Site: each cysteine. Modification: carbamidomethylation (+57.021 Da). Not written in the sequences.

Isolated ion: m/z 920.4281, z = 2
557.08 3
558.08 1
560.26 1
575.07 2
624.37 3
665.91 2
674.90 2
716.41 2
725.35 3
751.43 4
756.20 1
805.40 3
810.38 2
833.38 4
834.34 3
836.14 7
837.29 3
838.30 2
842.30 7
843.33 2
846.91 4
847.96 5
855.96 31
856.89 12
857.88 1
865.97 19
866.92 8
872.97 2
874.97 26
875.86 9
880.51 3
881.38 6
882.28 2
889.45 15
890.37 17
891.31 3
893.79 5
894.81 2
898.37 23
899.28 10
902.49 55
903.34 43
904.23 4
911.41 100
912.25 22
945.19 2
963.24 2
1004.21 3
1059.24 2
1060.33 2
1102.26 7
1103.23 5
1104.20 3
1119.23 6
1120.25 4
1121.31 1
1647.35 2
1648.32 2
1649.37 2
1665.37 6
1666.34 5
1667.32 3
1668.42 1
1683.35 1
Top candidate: ETCTTKPGETCMIRR
Match confidence: 99%
Modified residues: only the fixed ones | Elemental formula: C72H126N24O26S3 | Matched intensity: 40% | Bond coverage: 7 of 14
Peak identities:
  557.08 y4-H2O
  725.35 y12²⁺
  805.40 y13²⁺
  836.14 y6
  837.29 y6 M+1
  855.96 y14²⁺
  874.97 b8
  875.86 b8 M+1
  911.41 precursor-H2O²⁺
  1102.26 y9-NH3
  1103.23 y9-NH3 M+1
  1119.23 y9
  1120.25 y9 M+1
  1665.37 b14
  1666.34 b14 M+1

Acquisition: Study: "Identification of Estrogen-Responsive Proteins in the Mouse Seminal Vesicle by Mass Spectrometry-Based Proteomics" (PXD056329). This sample is of Mus musculus origin. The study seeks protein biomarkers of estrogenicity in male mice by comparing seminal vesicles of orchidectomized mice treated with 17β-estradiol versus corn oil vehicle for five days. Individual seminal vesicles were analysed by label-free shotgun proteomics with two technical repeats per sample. Sample conditions: strain: CD-1; material: seminal vesicle; health: orchidectomized; treatment: vehicle (corn oil); time: 5 days daily injection, 24 h after last dose. Enzyme used for proteolysis: trypsin. The peptides were measured on LTQ Orbitrap Velos. MS2 resolution: low (0.5 m/z tolerance).